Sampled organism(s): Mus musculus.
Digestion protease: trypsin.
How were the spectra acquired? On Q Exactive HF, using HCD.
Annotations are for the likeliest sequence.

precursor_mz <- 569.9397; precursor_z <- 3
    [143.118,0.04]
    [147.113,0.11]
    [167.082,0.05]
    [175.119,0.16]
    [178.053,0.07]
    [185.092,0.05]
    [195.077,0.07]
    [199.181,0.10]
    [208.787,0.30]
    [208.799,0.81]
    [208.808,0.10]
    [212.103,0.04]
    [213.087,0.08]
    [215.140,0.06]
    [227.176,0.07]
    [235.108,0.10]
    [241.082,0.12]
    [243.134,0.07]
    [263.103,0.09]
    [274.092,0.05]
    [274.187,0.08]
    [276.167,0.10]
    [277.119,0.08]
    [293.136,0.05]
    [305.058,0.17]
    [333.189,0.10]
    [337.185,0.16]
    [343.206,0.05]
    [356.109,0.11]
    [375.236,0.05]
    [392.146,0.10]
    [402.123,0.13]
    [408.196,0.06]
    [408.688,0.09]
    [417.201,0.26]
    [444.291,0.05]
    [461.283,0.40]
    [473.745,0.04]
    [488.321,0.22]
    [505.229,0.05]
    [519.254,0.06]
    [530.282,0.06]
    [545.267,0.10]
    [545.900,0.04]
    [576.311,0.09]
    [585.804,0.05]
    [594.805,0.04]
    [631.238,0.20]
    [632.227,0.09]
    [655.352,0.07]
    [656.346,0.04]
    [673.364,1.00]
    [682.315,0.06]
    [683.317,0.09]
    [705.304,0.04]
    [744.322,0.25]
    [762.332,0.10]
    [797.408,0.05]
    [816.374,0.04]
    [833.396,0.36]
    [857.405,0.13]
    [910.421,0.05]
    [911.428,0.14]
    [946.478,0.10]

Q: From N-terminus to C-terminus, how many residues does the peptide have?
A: Length: 14 residues.

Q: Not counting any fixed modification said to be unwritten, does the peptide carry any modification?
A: Yes. To be listed: carbamidomethylation on C8.

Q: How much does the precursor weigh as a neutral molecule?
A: From (m/z − 1.00728) × 3 we get 1706.797 Da.

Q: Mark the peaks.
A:
147.113	y1 +K
461.283	y4 +GTR
576.311	y5 +D
673.364	y6 +P
337.185	y6++
833.396	y7 +C[+57.0215]
417.201	y7++
946.478	y8 +L
473.745	y8++
530.282	y9++ +L
594.805	y10++ +E
762.332	b6
655.352	y6-H2O
816.374	y7-NH3
408.196	y7-H2O++
408.688	y7-NH3++
585.804	y10-H2O++
241.082	b2-NH3
356.109	b3-NH3
631.238	b5-H2O
632.227	b5-NH3
744.322	b6-H2O
857.405	b7-H2O
185.092	internal PD-CO
199.181	internal LL-CO
213.087	internal PD
215.140	internal EL-CO
227.176	internal LL
235.108	internal DF-CO
243.134	internal EL
263.103	internal DF
277.119	internal FE
392.146	internal EDF
505.229	internal DFEL

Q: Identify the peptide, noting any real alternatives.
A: QEDFELLC[+57.0215]PDGTRK
Certainty: 0.99

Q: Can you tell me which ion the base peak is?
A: Assignment for m/z 673.364: y6, i.e. the last 6 residues (PDGTRK), charge 1+.

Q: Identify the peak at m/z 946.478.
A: m/z 946.478 is due to y8, that is, the last 8 residues (LCPDGTRK), charge 1+.